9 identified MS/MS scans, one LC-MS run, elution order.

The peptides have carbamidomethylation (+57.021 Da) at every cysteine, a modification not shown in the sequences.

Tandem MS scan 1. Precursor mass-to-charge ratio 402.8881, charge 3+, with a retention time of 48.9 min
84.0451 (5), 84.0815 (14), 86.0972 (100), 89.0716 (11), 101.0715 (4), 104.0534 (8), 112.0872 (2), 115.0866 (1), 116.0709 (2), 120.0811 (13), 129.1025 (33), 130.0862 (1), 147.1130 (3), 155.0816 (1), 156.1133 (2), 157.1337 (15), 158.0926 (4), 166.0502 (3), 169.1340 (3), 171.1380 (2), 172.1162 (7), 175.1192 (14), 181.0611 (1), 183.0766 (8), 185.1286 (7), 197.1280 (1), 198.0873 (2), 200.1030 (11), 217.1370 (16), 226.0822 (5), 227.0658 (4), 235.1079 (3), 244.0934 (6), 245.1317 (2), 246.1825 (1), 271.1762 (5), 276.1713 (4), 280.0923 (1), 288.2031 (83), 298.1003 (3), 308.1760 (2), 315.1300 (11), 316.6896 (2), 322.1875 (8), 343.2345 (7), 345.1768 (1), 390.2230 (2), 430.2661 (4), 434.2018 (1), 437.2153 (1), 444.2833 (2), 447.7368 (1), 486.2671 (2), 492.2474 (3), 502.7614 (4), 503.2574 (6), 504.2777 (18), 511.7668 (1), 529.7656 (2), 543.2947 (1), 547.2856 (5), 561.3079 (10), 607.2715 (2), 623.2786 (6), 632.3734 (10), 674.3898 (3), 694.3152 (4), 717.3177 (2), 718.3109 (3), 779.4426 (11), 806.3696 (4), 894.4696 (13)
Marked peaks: Imm-Q-NH3 at 84.0451, Imm-K-NH3 at 84.0815, Imm-L/I at 86.0972, Imm-Q at 101.0715, Imm-R-NH3 at 112.0872, Imm-F at 120.0811, a2 at 157.1337, y1-NH3 at 158.0926, y1 at 175.1192, b2 at 185.1286, int(AQ) at 200.1030, int(QD) at 244.0934, y2-NH3 at 271.1762, int(FK) at 276.1713, y2 at 288.2031, y5-NH3²⁺ at 308.1760, int(AQD) at 315.1300, y5²⁺ at 316.6896, int(KTD) at 345.1768, y6²⁺ at 390.2230, y7²⁺ at 447.7368, y4-H2O at 486.2671, int(DFKT) at 492.2474, y8-H2O²⁺ at 502.7614, y8-NH3²⁺ at 503.2574, y4 at 504.2777, y8²⁺ at 511.7668, y9²⁺ at 547.2856, y5 at 632.3734, y6 at 779.4426, y7 at 894.4696
Possible sequences:
- IAQDFKTDLR (99%)
Modifications: none
Error: +1.7 ppm

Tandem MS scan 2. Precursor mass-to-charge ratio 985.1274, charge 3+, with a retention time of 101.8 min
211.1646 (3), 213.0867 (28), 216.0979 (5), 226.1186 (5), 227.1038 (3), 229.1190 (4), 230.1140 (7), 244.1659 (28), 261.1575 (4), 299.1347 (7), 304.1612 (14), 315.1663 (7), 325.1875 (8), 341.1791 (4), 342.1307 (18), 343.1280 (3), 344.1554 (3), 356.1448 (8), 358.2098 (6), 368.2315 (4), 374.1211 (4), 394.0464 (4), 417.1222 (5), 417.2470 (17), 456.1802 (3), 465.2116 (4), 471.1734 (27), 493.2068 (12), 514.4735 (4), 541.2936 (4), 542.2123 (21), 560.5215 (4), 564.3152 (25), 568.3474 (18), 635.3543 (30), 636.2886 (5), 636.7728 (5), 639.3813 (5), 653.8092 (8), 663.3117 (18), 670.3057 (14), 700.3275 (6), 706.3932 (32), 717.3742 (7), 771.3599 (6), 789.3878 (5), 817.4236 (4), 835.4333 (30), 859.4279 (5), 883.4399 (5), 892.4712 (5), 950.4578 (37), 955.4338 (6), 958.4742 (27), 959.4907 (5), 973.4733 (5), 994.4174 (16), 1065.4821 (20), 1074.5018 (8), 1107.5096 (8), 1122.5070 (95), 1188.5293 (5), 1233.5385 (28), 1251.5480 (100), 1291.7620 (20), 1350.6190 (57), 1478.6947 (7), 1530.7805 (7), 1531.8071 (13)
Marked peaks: int(PD) at 213.0867, int(TN) at 216.0979, int(VE) at 229.1190, int(TQ) at 230.1140, y2 at 304.1612, int(PDE) at 342.1307, int(NTQ) at 344.1554, int(DEE) at 374.1211, y3 at 417.2470, int(PDEE) at 471.1734, int(PDEEA) at 542.2123, y4 at 564.3152, y5 at 635.3543, int(PDEEAK) at 670.3057, y6 at 706.3932, y7-H2O at 817.4236, y7 at 835.4333, y8 at 950.4578, y9 at 1065.4821, y10 at 1122.5070, y11-H2O at 1233.5385, y11 at 1251.5480, y12 at 1350.6190, y13 at 1478.6947
Possible sequences:
- SVPDEEAKTTTTNTQVEGDDEAAFLER (90%)
Modifications: none
Error: +4.4 ppm

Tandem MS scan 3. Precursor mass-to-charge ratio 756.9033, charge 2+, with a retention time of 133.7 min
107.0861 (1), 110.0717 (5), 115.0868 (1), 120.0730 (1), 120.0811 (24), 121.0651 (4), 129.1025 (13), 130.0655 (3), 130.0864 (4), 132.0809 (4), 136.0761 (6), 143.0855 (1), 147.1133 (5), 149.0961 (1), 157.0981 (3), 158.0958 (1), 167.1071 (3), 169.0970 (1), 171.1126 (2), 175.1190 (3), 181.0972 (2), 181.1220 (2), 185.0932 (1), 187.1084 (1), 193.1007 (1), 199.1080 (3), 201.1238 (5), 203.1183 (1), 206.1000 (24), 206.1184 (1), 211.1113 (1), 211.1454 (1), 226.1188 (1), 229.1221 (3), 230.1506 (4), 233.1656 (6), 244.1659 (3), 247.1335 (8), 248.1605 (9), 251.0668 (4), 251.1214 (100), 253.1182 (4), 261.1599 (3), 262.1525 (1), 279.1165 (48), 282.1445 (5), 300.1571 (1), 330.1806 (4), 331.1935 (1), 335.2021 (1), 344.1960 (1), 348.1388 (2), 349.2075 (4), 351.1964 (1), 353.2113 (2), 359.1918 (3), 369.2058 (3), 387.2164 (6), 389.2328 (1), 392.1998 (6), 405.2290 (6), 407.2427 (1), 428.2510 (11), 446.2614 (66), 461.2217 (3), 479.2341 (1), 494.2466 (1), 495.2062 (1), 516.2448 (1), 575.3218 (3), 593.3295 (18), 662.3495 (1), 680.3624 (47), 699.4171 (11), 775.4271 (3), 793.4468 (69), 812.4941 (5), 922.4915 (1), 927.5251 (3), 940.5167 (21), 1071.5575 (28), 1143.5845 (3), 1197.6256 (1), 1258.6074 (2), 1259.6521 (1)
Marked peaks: Imm-F at 120.0811, a1 at 129.1025, y1-NH3 at 130.0864, y1 at 147.1133, b1 at 157.0981, int(PT-CO) at 171.1126, int(PT-H2O) at 181.0972, int(PT) at 199.1080, int(LS) at 201.1238, y2-H2O at 230.1506, int(FL-CO) at 233.1656, y2 at 248.1605, int(MF-CO) at 251.1214, int(FL) at 261.1599, int(MF) at 279.1165, int(PTT-H2O) at 282.1445, int(PTT) at 300.1571, y3 at 349.2075, int(MFL) at 392.1998, y4-H2O at 428.2510, y4 at 446.2614, int(MFLS) at 479.2341, y5-H2O at 575.3218, y5 at 593.3295, y6-H2O at 662.3495, y6 at 680.3624, y7 at 793.4468, y8 at 940.5167, y9 at 1071.5575
Possible sequences:
- [Carbamyl]-LERMFLSFPTTK (90%)
Modifications: carbamylation on the N-terminus
Error: +7.5 ppm

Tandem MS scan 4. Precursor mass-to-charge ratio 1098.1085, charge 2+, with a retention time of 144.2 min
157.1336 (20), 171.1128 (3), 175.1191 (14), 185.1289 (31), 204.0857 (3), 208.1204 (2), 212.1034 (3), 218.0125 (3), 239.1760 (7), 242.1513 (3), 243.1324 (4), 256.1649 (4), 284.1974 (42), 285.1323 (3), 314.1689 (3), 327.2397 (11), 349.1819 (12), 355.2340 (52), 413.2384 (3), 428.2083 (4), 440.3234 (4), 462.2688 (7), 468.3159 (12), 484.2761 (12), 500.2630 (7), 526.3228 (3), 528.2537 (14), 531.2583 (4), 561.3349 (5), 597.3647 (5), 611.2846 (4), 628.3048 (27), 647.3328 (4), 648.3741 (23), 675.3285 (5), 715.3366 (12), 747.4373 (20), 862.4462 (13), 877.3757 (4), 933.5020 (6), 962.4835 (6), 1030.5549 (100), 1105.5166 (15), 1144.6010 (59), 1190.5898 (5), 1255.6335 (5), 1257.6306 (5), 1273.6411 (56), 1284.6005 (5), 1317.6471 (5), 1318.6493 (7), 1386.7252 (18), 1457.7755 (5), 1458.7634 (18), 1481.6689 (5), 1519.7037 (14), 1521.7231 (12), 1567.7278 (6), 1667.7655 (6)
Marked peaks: int(AI-CO) at 157.1336, int(VA) at 171.1128, y1 at 175.1191, int(AI) at 185.1289, int(NP) at 212.1034, int(IE) at 243.1324, int(AIV) at 284.1974, int(AIE) at 314.1689, y3 at 349.1819, int(AIVA) at 355.2340, int(VAIE) at 413.2384, y4 at 462.2688, b10²⁺ at 526.3228, y5 at 561.3349, y6 at 648.3741, y7 at 747.4373, y9 at 933.5020, y10 at 1030.5549, y11 at 1144.6010, y12-H2O at 1255.6335, y12 at 1273.6411, y13 at 1386.7252, y14 at 1457.7755
Possible sequences:
- [Carbamyl]-LAARAIVAIENPADVSVISSR (99%)
Modifications: carbamylation on the N-terminus
Error: -2.1 ppm
Probably mixed in: YGGLHFSDQVEVFSPPGSDR [z=2] - b5 at 528.2537, y6 at 628.3048, b6 at 675.3285, y7 at 715.3366, y12 at 1317.6471, y14 at 1519.7037

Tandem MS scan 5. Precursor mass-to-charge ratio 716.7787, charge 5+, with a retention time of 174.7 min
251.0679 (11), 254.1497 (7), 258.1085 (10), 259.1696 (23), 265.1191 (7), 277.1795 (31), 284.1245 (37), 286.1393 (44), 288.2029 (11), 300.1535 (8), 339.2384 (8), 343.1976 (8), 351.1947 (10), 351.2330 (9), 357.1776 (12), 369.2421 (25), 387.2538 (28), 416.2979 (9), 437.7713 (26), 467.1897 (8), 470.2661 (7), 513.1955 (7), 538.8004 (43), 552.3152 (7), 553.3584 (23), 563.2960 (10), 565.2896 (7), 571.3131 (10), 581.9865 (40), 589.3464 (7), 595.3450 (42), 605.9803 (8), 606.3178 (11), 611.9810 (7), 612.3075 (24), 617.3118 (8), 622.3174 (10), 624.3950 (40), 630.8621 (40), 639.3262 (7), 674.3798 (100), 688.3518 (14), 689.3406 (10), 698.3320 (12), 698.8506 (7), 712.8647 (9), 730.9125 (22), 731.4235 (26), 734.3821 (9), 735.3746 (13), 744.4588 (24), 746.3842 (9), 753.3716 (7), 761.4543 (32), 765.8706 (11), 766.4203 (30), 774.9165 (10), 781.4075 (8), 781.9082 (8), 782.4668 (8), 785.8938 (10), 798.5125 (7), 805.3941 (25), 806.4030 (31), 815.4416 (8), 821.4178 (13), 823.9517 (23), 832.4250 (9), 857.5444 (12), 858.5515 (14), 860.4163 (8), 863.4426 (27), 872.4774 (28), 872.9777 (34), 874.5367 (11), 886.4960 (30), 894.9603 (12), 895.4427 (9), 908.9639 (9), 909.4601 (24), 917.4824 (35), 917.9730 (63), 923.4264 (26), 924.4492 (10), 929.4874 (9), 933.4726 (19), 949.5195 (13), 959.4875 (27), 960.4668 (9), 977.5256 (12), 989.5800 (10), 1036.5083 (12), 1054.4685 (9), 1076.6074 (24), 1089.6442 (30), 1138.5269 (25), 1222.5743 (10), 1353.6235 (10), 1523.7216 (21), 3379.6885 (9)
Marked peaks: int(ADA) at 258.1085, y4²⁺ at 277.1795, int(PN[Deamidated]A) at 284.1245, int(VAD) at 286.1393, y2 at 288.2029, int(DAL) at 300.1535, int(ALSA) at 343.1976, int(VADA) at 357.1776, y3 at 416.2979, y7²⁺ at 437.7713, int(HVDD) at 467.1897, y9²⁺ at 538.8004, y4 at 553.3584, y16³⁺ at 581.9865, y10²⁺ at 595.3450, y5 at 624.3950, y11²⁺ at 630.8621, y12²⁺ at 674.3798, y13²⁺ at 730.9125, y20³⁺ at 735.3746, y6 at 761.4543, y15-NH3²⁺ at 815.4416, y15²⁺ at 823.9517, y16²⁺ at 872.4774, y16²⁺ M+1 at 872.9777, y7 at 874.5367, y17-NH3²⁺ at 929.4874, y9 at 1076.6074
Possible sequences:
- GKKVADALTNAVAHVDDMPN[Deamidated]ALSALSDLHAHKLR (90%)
Modifications: deamidation on N20
Error: -1.6 ppm

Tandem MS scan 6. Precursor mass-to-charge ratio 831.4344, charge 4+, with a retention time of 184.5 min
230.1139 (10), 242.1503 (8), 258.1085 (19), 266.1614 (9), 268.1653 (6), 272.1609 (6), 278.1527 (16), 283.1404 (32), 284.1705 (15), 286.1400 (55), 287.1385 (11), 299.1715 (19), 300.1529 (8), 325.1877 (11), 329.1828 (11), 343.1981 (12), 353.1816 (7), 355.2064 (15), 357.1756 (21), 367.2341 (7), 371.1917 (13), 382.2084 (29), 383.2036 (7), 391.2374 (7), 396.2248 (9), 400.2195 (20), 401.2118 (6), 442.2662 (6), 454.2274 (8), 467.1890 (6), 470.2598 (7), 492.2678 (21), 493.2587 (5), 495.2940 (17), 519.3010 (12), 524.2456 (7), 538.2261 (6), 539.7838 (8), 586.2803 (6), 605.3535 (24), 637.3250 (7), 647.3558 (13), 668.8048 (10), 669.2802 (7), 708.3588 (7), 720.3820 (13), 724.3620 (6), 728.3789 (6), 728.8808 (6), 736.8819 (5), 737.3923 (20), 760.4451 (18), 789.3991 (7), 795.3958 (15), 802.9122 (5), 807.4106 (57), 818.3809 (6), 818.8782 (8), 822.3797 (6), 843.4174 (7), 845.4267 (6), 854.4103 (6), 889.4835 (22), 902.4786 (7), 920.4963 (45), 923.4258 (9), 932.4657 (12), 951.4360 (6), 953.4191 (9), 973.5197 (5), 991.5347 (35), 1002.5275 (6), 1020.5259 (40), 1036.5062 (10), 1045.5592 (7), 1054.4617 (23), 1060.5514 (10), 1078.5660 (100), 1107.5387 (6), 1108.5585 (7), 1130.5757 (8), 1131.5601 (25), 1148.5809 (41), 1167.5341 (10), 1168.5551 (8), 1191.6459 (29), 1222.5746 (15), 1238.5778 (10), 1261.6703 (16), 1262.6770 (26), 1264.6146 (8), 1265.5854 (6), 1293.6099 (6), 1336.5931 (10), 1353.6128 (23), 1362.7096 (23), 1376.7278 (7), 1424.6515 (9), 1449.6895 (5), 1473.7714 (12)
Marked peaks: a2 at 266.1614, y2 at 278.1527, y3 at 391.2374, y4 at 519.3010, y5 at 647.3558, y12-H2O²⁺ at 736.8819, y6 at 760.4451, y7 at 889.4835, y8-H2O at 1002.5275, y8 at 1020.5259, y9-H2O at 1130.5757, y9-NH3 at 1131.5601, y9 at 1148.5809, y10 at 1261.6703, y11 at 1362.7096
Possible sequences:
- [Carbamyl]-IHRVKRSASDDPSRAIQTLQMELQQIMK (90%)
Modifications: carbamylation on the N-terminus
Error: -9.4 ppm

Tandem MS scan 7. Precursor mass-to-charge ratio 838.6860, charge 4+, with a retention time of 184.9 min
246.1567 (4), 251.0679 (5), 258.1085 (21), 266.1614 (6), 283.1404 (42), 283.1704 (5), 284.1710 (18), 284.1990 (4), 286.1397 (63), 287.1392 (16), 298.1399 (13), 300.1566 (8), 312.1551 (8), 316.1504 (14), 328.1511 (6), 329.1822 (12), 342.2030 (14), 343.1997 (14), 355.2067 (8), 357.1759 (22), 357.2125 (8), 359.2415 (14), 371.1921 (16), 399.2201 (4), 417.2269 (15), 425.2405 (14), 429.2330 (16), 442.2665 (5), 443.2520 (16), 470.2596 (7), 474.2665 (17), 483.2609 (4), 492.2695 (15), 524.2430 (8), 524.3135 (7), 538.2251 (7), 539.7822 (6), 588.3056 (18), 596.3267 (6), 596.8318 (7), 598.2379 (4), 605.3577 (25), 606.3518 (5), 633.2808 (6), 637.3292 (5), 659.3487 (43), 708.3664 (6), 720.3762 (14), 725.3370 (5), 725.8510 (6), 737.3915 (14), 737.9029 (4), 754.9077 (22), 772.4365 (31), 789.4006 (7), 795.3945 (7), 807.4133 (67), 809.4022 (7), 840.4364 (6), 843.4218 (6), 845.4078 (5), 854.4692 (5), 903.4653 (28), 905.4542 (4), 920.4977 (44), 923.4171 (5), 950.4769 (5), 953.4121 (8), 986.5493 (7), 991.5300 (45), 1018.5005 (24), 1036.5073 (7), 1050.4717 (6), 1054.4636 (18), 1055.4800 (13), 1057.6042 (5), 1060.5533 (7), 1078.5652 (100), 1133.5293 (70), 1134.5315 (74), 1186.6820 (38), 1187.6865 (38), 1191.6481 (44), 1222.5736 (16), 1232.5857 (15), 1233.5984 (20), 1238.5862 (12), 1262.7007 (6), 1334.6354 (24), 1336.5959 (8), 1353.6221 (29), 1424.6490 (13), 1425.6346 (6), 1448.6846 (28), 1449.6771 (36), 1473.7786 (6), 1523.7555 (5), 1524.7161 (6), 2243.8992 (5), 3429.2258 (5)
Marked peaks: int(ADA) at 258.1085, y2-H2O at 266.1614, int(PNA) at 283.1404, y2 at 284.1710, int(VAD) at 286.1397, int(LSD-H2O) at 298.1399, int(DAL) at 300.1566, int(LSD) at 316.1504, int(LTN) at 329.1822, int(ALSA) at 343.1997, y3 at 355.2067, int(VADA) at 357.1759, int(ADAL) at 371.1921, int(LSDL) at 429.2330, y4 at 492.2695, y10²⁺ at 539.7822, y11²⁺ at 596.3267, b12-H2O²⁺ at 596.8318, y5 at 605.3577, y6 at 720.3762, y14²⁺ at 737.3915, y7-H2O at 789.4006, y7 at 807.4133, y23³⁺ at 809.4022, y8-NH3 at 903.4653, y8 at 920.4977, y9 at 991.5300, b20-H2O²⁺ at 1036.5073, y10-H2O at 1060.5533, y10 at 1078.5652, y11 at 1191.6481, y12 at 1262.7007, y14 at 1473.7786
Possible sequences:
- [Acetyl]-GKKVADALTNAVAHVDDMPNALSALSDLHAHK (90%)
Modifications: acetylation on the N-terminus
Error: +3.2 ppm

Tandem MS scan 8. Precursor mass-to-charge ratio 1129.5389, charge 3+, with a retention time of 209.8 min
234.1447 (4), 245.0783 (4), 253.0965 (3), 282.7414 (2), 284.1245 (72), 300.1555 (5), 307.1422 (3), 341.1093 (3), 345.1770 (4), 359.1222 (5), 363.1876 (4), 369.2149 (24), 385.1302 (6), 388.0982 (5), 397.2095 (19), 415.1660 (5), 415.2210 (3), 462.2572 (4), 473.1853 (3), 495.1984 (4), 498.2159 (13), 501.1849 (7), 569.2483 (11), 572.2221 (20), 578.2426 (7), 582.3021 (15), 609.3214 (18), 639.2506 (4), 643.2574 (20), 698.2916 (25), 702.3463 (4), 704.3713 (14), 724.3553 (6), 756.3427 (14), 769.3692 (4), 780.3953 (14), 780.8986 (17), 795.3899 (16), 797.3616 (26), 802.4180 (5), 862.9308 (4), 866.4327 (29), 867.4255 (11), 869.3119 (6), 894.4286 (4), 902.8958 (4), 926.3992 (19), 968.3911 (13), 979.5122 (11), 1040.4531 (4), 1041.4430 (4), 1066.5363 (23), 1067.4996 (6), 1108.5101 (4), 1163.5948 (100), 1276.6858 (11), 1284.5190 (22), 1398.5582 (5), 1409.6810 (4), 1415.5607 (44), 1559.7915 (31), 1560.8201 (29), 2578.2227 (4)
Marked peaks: y2 at 234.1447, int(PAD) at 284.1245, int(AEV) at 300.1555, int(END-H2O) at 341.1093, y3-H2O at 345.1770, int(END) at 359.1222, y3 at 363.1876, int(PSLA) at 369.2149, int(SHC) at 385.1302, int(PADL) at 397.2095, int(MPAD) at 415.1660, y4 at 462.2572, int(SHCI) at 498.2159, y11²⁺ at 582.3021, y5 at 609.3214, y6 at 724.3553, a6 at 769.3692, y15²⁺ at 780.3953, y15²⁺ M+1 at 780.8986, y7 at 795.3899, b6 at 797.3616, y8 at 866.4327, y9 at 979.5122, y10 at 1066.5363, y11 at 1163.5948, y12 at 1276.6858, y15 at 1559.7915
Possible sequences:
- [Acetyl]-LEKSHCIAEVENDEMPADLPSLAADFVESK (90%)
Modifications: acetylation on the N-terminus
Error: +7.5 ppm

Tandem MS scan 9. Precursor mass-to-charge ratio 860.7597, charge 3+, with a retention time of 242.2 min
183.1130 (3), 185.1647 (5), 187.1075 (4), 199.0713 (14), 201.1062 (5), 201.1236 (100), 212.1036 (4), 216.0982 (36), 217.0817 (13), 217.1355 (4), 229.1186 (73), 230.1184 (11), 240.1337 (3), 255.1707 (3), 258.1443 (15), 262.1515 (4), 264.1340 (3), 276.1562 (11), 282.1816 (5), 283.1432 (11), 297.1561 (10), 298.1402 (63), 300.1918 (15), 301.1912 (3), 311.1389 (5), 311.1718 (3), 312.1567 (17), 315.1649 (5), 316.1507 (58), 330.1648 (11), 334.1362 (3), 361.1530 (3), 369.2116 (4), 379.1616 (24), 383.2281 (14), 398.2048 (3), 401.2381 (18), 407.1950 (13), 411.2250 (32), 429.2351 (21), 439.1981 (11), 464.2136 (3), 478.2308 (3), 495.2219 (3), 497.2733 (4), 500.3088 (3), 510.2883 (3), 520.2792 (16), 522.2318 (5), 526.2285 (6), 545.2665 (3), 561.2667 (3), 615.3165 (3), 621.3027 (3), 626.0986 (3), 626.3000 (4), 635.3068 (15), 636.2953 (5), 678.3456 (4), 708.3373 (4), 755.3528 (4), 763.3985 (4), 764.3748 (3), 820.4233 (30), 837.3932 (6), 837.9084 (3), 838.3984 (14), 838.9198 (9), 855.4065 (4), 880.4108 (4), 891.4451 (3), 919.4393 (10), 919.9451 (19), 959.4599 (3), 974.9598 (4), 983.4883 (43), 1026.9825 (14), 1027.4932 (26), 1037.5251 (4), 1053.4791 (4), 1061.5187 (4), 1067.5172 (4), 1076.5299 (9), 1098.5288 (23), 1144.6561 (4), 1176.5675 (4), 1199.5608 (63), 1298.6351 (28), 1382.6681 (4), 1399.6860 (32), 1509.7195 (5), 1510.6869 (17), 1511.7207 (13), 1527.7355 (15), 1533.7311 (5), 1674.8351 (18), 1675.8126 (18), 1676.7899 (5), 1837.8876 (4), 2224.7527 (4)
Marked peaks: int(VS) at 187.1075, int(ES-H2O) at 199.0713, a2 at 201.1236, int(SQ) at 216.0982, int(ES) at 217.0817, b2 at 229.1186, y2-H2O at 258.1443, y2 at 276.1562, int(SLV-H2O) at 282.1816, int(YF-CO) at 283.1432, int(VSQ-H2O) at 297.1561, b3-H2O at 298.1402, int(SLV) at 300.1918, int(YF) at 311.1389, int(ESL-H2O) at 312.1567, int(VSQ) at 315.1649, b3 at 316.1507, int(ESL) at 330.1648, int(SQY-H2O) at 361.1530, int(SQY) at 379.1616, a4 at 401.2381, y3 at 407.1950, b4-H2O at 411.2250, b4 at 429.2351, int(QYF) at 439.1981, int(DYGK) at 464.2136, int(VSQY) at 478.2308, b5-H2O at 510.2883, y4 at 520.2792, int(SQYF) at 526.2285, y5 at 635.3068, y6 at 763.3985, y13²⁺ at 764.3748, y7 at 820.4233, y14²⁺ at 837.9084, y15²⁺ at 919.4393, y15²⁺ M+1 at 919.9451, y16-NH3²⁺ at 974.9598, y8 at 983.4883, y17²⁺ at 1026.9825, y17²⁺ M+1 at 1027.4932, y18-H2O²⁺ at 1067.5172, y18²⁺ at 1076.5299, y9 at 1098.5288, y20²⁺ at 1176.5675, y10 at 1199.5608, y11 at 1298.6351, y12-NH3 at 1382.6681, y12 at 1399.6860, y13-H2O at 1509.7195, y13 at 1527.7355, y15 at 1837.8876
Possible sequences:
- VESLVSQYFQTVTDYGKDLMEK (99%)
Modifications: none
Error: +4.2 ppm

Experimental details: The sample was sourced from Homo sapiens. Sample conditions: material: colon mucosa biopsy; clinical group: rheumatoid arthritis, gastrointestinal healthy; method: label-free LC-MS/MS, Q Exactive Plus, positive DDA. Fragmented using HCD.